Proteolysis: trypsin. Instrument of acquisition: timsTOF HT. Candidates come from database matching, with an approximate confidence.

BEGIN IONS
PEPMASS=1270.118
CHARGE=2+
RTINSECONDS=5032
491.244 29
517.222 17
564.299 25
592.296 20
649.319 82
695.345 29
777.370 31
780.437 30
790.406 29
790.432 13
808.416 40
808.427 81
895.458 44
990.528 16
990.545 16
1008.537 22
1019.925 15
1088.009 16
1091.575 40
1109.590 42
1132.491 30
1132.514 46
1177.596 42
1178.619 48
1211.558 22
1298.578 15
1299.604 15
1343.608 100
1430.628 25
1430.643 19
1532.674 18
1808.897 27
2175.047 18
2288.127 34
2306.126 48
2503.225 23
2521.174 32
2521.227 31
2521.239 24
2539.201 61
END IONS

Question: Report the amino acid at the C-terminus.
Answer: It is asparagine (N).

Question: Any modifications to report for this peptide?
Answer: The answer is no.

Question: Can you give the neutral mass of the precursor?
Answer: 2538.221 Da = 2 × (m/z − 1.00728).

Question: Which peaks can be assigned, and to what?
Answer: 491.244 y5, 564.299 b5, 592.296 y6, 649.319 y7, 695.345 b6, 777.370 y8, 780.437 a7, 790.406 b7-H2O, 808.427 b7, 895.458 b8, 990.528 b9-H2O, 1008.537 b9, 1091.575 b10-H2O, 1109.590 b10, 1132.514 y11, 1178.619 b11-H2O, 1343.608 y13, 1430.643 y14, 2175.047 b21-H2O, 2288.127 b22-H2O, 2306.126 b22

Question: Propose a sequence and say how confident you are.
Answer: IYTSVMLSLTSPNPEEQGTSGITN (99%)

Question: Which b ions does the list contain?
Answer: b5, b6, b7, b8, b9, b10 and b22.

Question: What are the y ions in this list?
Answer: y5, y6, y7, y8, y11, y13 and y14.